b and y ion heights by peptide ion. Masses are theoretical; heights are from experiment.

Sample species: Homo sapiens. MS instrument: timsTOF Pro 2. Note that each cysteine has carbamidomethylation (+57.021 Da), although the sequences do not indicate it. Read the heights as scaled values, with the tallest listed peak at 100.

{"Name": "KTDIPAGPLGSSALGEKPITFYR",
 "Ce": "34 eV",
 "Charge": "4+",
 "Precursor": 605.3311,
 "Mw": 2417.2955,
 "ms2": {"345.177": [29, "b_3+"], "447.258": [34, "b_9++"], "458.261": [100, "b_4+"], "485.251": [30, "y_3+"], "519.285": [29, "b_11++"], "555.801": [42, "y_9++"], "586.298": [17, "y_4+"], "612.343": [26, "y_10++"], "626.351": [30, "b_6+"], "647.861": [10, "y_11++"], "683.372": [54, "b_7+"], "691.377": [21, "y_12++"], "699.382": [36, "y_5+"], "734.893": [37, "y_13++"], "763.404": [72, "y_14++"], "796.435": [62, "y_6+"], "819.946": [12, "y_15++"], "860.467": [31, "b_18++"], "868.473": [32, "y_16++"], "893.509": [34, "b_9+"], "896.983": [43, "y_17++"], "924.530": [51, "y_7+"], "932.502": [19, "y_18++"], "1037.563": [14, "b_11+"], "1053.573": [17, "y_8+"], "1110.594": [13, "y_9+"], "1195.632": [12, "b_13+"], "1223.678": [2, "y_10+"]}}

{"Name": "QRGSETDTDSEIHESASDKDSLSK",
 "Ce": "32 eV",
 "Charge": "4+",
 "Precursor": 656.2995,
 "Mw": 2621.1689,
 "ms2": {"342.188": [100, "b_3+"], "396.709": [89, "y_7++"], "429.220": [87, "b_4+"], "434.261": [36, "y_4+"], "495.710": [95, "b_9++"], "558.263": [67, "b_5+"], "652.310": [100, "y_12++"], "659.311": [75, "b_6+"], "677.383": [76, "y_6+"], "728.819": [72, "b_13++"], "774.338": [50, "b_7+"], "792.410": [62, "y_7+"], "816.889": [77, "y_15++"], "872.374": [56, "b_16++"], "874.403": [59, "y_16++"], "879.442": [50, "y_8+"], "924.927": [66, "y_17++"], "990.412": [35, "b_9+"], "1166.554": [74, "y_11+"], "1206.487": [60, "b_11+"], "1303.612": [59, "y_12+"]}}

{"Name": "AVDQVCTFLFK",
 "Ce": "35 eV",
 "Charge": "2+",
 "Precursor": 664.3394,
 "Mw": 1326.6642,
 "ms2": {"286.140": [20, "b_3+"], "294.181": [20, "y_2+"], "407.265": [87, "y_3+"], "414.198": [94, "b_4+"], "513.267": [40, "b_5+"], "554.334": [76, "y_4+"], "655.381": [100, "y_5+"], "815.412": [58, "y_6+"], "914.480": [50, "y_7+"], "1042.539": [36, "y_8+"], "1157.566": [71, "y_9+"]}}

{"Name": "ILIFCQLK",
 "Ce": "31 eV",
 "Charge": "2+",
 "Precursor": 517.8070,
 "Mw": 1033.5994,
 "ms2": {"340.259": [28, "b_3+"], "388.255": [10, "y_3+"], "548.286": [40, "y_4+"], "695.354": [44, "y_5+"], "808.439": [100, "y_6+"], "921.523": [30, "y_7+"]}}

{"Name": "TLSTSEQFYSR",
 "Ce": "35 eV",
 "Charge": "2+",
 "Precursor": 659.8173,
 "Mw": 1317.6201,
 "ms2": {"302.171": [90, "b_3+"], "425.214": [65, "y_3+"], "572.283": [41, "y_4+"], "700.341": [59, "y_5+"], "747.352": [100, "b_7+"], "829.384": [54, "y_6+"], "916.416": [41, "y_7+"], "1017.464": [56, "y_8+"], "1104.496": [50, "y_9+"]}}

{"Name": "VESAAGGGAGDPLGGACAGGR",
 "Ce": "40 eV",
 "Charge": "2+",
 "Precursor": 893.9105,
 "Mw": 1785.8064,
 "ms2": {"289.162": [50, "y_3+"], "360.199": [100, "y_4+"], "387.187": [55, "b_4+"], "458.225": [51, "b_5+"], "515.246": [60, "b_6+"], "520.230": [76, "y_5+"], "572.267": [67, "b_7+"], "591.267": [62, "y_6+"], "629.289": [94, "b_8+"], "648.288": [41, "y_7+"], "700.326": [71, "b_9+"], "705.310": [88, "y_8+"], "818.394": [36, "y_9+"], "872.374": [55, "b_11+"], "915.447": [81, "y_10+"], "1030.474": [30, "y_11+"], "1082.511": [61, "b_13+"], "1087.495": [71, "y_12+"], "1158.532": [45, "y_13+"], "1215.553": [42, "y_14+"], "1272.575": [51, "y_15+"], "1329.596": [33, "y_16+"]}}